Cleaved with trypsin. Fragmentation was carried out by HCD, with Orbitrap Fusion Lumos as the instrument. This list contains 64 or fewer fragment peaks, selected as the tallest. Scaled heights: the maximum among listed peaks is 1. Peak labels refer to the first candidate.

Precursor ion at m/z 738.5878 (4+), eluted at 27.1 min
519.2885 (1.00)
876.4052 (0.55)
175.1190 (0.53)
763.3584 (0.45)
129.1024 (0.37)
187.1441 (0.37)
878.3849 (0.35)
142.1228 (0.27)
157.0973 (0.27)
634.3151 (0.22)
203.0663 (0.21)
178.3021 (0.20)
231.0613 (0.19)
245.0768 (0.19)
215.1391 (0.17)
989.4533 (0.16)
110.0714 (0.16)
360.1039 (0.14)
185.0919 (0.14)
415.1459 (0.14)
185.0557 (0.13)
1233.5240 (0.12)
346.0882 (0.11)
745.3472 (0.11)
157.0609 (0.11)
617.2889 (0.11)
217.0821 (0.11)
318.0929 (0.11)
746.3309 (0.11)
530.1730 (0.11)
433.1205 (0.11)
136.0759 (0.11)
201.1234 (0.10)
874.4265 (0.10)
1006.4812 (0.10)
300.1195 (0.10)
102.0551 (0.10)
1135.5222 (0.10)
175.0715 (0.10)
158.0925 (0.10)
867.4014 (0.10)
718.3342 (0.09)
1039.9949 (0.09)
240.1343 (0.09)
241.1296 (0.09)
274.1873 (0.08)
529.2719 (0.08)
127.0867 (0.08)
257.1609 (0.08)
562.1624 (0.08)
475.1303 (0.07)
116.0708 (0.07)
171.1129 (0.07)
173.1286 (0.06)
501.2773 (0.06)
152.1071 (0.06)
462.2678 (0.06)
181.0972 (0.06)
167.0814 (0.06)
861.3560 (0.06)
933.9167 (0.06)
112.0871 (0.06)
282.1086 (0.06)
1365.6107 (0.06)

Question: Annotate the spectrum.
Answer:
y1 +R 175.1190
y2 +V 274.1873
y4 +ST 462.2678
y5 +G 519.2885
y6 +D 634.3151
y7 +E 763.3584
y8 +D 878.3849
y9 +K 1006.4812
y10 +E 1135.5222
y12 +TE 1365.6107
y15++ +TRE 876.4052
y16++ +D 933.9167
y18++ +VL 1039.9949
b2 +IT 215.1391
y1-NH3 158.0925
y2-NH3 257.1609
y5-H2O 501.2773
y6-NH3 617.2889
y7-H2O 745.3472
y7-NH3 746.3309
y8-NH3 861.3560
y9-NH3 989.4533
y15-H2O++ 867.4014
a2 187.1441
int. PS-CO 157.0973
int. PS-H2O 167.0814
int. TV-CO 173.1286
int. SD-CO 175.0715
int. SD-H2O 185.0557
int. PS 185.0919
int. TV 201.1234
int. SD 203.0663
int. DT 217.0821
int. DD 231.0613
int. DE 245.0768
int. PSD-H2O 282.1086
int. PSD 300.1195
int. SDD 318.0929
int. DDD 346.0882
int. DDE 360.1039
int. PSDD 415.1459
int. SDDD 433.1205
int. DDDE 475.1303
int. PSDDD 530.1730
imm E 102.0551
imm R-NH3 112.0871

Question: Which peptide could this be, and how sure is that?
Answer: ITPSDDDEVLDTRETEEKDEDGSTVR, probability 0.99

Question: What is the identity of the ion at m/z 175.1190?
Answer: The annotation at m/z 175.1190 is y1, which stands for the last residue (R), charge 1+.

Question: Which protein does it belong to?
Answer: Calponin-homology (CH) domain-containing protein (O3P69_019218, A0AAW0SWZ8), residues 594 to 619.